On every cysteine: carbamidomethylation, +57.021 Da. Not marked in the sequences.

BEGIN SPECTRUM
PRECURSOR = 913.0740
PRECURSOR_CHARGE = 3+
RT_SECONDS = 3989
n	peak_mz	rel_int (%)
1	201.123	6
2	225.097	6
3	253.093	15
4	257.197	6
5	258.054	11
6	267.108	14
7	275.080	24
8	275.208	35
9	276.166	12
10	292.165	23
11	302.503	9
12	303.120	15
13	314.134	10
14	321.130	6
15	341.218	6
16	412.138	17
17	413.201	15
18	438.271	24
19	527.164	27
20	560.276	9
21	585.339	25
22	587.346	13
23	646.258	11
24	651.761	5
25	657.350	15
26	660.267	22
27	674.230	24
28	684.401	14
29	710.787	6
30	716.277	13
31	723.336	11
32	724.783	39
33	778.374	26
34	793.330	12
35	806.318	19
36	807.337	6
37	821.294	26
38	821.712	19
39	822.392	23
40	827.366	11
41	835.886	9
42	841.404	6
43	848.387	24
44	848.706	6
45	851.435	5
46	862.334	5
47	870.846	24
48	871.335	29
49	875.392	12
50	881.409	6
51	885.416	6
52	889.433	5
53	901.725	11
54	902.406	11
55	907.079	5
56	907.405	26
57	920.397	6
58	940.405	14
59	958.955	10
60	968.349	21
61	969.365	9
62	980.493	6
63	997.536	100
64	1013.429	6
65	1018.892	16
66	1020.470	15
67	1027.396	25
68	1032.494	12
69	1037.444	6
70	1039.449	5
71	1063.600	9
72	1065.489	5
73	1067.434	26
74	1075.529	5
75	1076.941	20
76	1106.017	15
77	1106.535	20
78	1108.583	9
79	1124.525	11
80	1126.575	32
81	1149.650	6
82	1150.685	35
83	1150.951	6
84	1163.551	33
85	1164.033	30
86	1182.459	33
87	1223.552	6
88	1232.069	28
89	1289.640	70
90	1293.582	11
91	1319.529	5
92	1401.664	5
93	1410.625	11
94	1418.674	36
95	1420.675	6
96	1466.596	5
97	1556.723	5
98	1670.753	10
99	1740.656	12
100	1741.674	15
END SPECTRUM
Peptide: NCHDFFFVDHEYEPSEVFYKK
Certainty: 99%
Chemical formula: C128H169N29O37S
Precursor mass error: +1.7 ppm
Matched intensity: 67%
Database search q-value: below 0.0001
From protein: Uncharacterized protein (100118565, A0A7M6UW47)
Protein positions: 559-579
Taxon: Nasonia vitripennis
Precursor neutral mass: 2736.200 Da
Ion assignments: 997.536 is y8+ | 1289.640 is y10+ | 724.783 is b11++ | 1418.674 is y11+ | 275.208 is y2+ | 1182.459 is b9+ | 1163.551 is y18++ | 1126.575 is y9+ | 1232.069 is y19++ | 527.164 is b4+ | 1067.434 is b8+ | 907.405 is parent-NH3+++ | 821.294 is b6+ | 778.374 is y12++ | 585.339 is y4+ | 1027.396 is b16++ | 674.230 is b5+ | 275.080 is b2+ | 870.846 is b13++ | 438.271 is y3+ | 292.165 is int YK | 660.267 is b10++ | 1076.941 is b17++ | 806.318 is b12++ | 821.712 is y19+++ | 412.138 is b3+ | 1018.892 is b16-NH3++ | 253.093 is int HD | 413.201 is int PSEV | 1106.017 is y17++ | 267.108 is int HE | 684.401 is y5+ | 716.277 is b11-NH3++ | 1032.494 is y16++ | 1740.656 is b13+ | 258.054 is b2-NH3+ | 723.336 is int PSEVFY | 827.366 is y13-NH3++ | 1670.753 is y13+ | 314.134 is int EPS | 958.955 is y15++ | 835.886 is y13++ | 1108.583 is y9-H2O+ | 885.416 is y14++ | 1223.552 is y19-NH3++ | 225.097 is int HD-CO | 257.197 is y2-H2O+ | 980.493 is y8-NH3+ | 1401.664 is y11-NH3+ | 1319.529 is b10+ | 651.761 is b10-NH3++ | 907.079 is parent-H2O+++ | 1039.449 is a8+ | 862.334 is b13-NH3++

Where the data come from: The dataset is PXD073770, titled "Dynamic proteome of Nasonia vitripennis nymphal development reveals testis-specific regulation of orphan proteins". The sample was prepared from Nasonia vitripennis. Protein digestion was performed with trypsin. Note that the instrument was Q Exactive HF.